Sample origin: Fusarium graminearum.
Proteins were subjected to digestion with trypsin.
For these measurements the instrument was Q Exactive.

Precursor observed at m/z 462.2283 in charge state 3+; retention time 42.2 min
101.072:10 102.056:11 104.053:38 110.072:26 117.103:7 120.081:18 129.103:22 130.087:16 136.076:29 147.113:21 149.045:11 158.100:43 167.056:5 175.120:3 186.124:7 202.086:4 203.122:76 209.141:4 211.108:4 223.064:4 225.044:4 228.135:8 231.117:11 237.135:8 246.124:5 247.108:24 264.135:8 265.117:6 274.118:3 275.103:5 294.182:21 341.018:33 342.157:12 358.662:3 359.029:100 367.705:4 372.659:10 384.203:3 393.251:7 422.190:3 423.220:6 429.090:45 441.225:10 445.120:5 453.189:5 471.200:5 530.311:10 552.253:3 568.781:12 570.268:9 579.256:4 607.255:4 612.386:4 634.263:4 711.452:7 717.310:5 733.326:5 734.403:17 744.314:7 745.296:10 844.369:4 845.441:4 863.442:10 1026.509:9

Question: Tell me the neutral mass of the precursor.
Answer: First m/z − 1.00728, then × 3: 1383.663 Da.

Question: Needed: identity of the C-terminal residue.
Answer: Lysine, K.

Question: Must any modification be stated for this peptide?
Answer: No reportable modification.

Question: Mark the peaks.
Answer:
mz,ion
147.113,y1
294.182,y2
393.251,y3
530.311,y4
734.403,y6
367.705,y6++
863.442,y7
1026.509,y8
231.117,b2
129.103,y1-H2O
130.087,y1-NH3
845.441,y7-H2O
423.220,y7-H2O++
568.781,y9-H2O++
634.263,b5-NH3
203.122,a2
209.141,int. HV-CO
228.135,int. VQ
237.135,int. HV
342.157,int. GFH
384.203,int. FHV
441.225,int. GFHV
471.200,int. EGFH
101.072,immonium Q
102.056,immonium E
104.053,immonium M
110.072,immonium H
120.081,immonium F
136.076,immonium Y

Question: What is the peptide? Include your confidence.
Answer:
  MVQYEGFHVFK | 0.99

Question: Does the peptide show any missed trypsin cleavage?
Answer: It has none.

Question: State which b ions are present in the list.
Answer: b2.